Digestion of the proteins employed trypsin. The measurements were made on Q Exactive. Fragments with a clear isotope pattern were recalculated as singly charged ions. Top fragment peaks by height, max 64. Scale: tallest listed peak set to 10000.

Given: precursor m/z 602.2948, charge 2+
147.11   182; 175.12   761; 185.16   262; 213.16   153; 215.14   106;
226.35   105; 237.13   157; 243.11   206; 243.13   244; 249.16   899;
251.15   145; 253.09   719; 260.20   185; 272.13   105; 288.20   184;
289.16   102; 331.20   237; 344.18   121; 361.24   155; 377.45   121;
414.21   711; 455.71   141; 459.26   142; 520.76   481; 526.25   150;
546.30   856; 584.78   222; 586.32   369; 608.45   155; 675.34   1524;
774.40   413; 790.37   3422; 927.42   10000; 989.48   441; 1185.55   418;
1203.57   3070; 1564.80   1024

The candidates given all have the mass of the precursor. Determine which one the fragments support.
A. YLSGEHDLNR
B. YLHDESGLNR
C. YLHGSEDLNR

Selected: B, YLHDESGLNR.

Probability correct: 0.90
Labelled peaks:
* 175.12 = y1
* 249.16 = a2
* 251.15 = internal-LH
* 253.09 = internal-HD
* 272.13 = y2-NH3
* 289.16 = y2
* 414.21 = b3
* 455.71 = y8-NH3^2+
* 459.26 = y4
* 520.76 = y9^2+
* 546.30 = y5
* 675.34 = y6
* 790.37 = y7
* 927.42 = y8
* 1203.57 = prec